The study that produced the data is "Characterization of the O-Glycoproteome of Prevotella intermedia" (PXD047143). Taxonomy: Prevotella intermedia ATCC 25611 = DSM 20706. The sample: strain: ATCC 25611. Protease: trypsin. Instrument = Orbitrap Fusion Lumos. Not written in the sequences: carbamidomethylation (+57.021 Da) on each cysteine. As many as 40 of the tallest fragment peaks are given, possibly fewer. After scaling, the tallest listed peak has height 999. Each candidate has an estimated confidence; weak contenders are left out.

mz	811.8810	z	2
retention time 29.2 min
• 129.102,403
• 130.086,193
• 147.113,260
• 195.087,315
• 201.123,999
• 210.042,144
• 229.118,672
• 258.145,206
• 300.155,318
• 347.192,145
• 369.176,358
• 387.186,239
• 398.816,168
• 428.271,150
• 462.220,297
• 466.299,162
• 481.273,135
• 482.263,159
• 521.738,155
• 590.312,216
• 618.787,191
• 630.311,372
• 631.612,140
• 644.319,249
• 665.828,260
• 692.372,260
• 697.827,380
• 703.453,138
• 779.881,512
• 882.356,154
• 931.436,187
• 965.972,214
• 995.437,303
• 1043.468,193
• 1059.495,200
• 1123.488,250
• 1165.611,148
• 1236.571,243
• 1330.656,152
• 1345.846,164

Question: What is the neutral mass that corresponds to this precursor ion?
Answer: A neutral mass of 1621.747 Da follows from (m/z − 1.00728) × 2.

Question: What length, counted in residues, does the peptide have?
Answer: It has 14 residues.

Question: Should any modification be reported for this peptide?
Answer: Yes, as follows: oxidation on M7.

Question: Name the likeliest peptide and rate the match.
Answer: DIASLQM[+15.9949]EEKDAEK (99%)

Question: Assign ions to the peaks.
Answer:
y1-H2O: 129.102
y1-NH3: 130.086
y1: 147.113
a2: 201.123
b2: 229.118
y2-H2O: 258.145
b3: 300.155
y3: 347.192
b4-H2O: 369.176
b4: 387.186
y4: 462.220
b5-H2O: 482.263
y5: 590.312
y10++: 618.787
y12-CH4SO++: 665.828
y12++: 697.827
parent-CH4SO++: 779.881
y8-CH4SO: 931.436
y8: 995.437
y9-CH4SO: 1059.495
y9: 1123.488
y10: 1236.571

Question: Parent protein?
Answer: Cell division protein FtsA (ftsA, A0A2M8TW97), residues 237 to 250.

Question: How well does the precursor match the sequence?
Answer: Theoretical m/z 811.8825; mass error -1.9 ppm.

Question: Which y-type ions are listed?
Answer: y1, y3, y4, y5, y8, y9, y10 and y12.

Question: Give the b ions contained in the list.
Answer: b2, b3 and b4.